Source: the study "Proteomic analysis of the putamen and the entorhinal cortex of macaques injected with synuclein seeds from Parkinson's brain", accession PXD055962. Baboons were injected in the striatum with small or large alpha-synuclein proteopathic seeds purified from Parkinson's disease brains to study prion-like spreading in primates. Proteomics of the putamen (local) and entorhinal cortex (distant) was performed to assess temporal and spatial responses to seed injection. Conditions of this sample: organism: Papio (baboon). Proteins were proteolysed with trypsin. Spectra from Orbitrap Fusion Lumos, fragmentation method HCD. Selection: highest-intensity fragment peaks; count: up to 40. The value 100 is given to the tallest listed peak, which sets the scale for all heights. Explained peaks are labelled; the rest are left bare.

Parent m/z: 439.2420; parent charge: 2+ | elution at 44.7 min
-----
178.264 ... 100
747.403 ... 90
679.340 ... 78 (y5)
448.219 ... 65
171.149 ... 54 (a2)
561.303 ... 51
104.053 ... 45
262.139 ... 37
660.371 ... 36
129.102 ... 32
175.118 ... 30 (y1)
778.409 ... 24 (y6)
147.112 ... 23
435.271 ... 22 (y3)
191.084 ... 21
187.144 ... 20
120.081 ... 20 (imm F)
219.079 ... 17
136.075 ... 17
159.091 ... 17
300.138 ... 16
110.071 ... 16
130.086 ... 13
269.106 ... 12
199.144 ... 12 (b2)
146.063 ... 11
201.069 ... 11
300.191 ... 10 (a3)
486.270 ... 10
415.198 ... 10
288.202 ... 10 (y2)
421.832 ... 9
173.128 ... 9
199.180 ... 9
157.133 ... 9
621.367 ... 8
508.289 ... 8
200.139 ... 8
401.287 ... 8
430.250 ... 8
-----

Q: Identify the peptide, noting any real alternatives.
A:
#1 VVEDFLR	98%
Likely interfering peptide: MSVIWDK (2+, m/z 439.73): 147.112 y1, 219.079 b2, 262.139 y2, 448.219 y3, 561.303 y4, 660.371 y5, 747.403 y6